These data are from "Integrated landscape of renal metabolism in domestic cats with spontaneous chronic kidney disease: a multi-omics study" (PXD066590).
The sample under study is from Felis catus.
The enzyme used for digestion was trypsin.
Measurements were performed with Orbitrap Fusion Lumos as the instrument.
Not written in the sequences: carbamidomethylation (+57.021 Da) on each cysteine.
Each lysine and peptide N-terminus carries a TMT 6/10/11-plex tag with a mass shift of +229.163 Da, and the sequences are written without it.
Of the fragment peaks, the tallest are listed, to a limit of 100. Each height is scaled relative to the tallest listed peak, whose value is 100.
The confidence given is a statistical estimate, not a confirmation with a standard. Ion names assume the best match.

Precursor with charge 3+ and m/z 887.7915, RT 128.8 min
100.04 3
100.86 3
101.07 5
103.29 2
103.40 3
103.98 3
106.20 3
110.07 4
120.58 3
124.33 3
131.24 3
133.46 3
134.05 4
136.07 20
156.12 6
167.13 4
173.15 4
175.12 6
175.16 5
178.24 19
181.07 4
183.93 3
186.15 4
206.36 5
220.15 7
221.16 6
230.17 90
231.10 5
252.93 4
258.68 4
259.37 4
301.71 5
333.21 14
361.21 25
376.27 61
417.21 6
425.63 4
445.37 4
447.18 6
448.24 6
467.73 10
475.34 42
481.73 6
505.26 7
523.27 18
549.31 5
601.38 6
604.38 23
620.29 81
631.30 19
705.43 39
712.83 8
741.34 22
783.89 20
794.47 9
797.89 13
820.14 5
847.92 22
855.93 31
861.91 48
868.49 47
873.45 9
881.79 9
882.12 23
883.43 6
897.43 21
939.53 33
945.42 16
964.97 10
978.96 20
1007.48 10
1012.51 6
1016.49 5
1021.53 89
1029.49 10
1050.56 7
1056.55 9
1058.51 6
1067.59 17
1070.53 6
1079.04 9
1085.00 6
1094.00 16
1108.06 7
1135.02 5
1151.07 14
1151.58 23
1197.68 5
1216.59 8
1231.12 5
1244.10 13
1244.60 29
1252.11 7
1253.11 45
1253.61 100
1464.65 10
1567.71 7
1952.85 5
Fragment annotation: 376.27 -> y1, 475.34 -> y2, 604.38 -> y3, 705.43 -> y4, 868.49 -> y5, 939.53 -> y6, 1067.59 -> y7, 1021.53 -> y16(2+), 1079.04 -> y17(2+), 1151.07 -> y19(2+), 361.21 -> b1, 448.24 -> b2, 505.26 -> b3, 620.29 -> b4, 417.21 -> b6(2+), 481.73 -> b7(2+), 631.30 -> b10(2+), 712.83 -> b11(2+), 741.34 -> b12(2+), 797.89 -> b13(2+), 861.91 -> b14(2+), 897.43 -> b15(2+), 978.96 -> b16(2+), 1029.49 -> b17(2+), 1094.00 -> b18(2+), 1050.56 -> y7-17, 1070.53 -> y17-17(2+), 945.42 -> b7-17, 1058.51 -> b8-17, 1464.65 -> b12-17, 1085.00 -> b18-18(2+), 1135.02 -> b19-17(2+), 333.21 -> a1, 881.79 -> parent-18(3+), 882.12 -> parent-17(3+), 231.10 -> int(TE), 101.07 -> Q immonium, 136.07 -> Y immonium, 230.17 -> whole tag, 1151.58 -> y19(2+) M+1
Best match: MSGN[+0.9840]GRELGEYGLQAYTEVK [near certain]
PTMs: deamidation on N4; Elemental formula: C110[13C]8H187N27[15N]2O38S; Monoisotopic mass: 2660.3522 Da; Cleavages seen: 16 of 19; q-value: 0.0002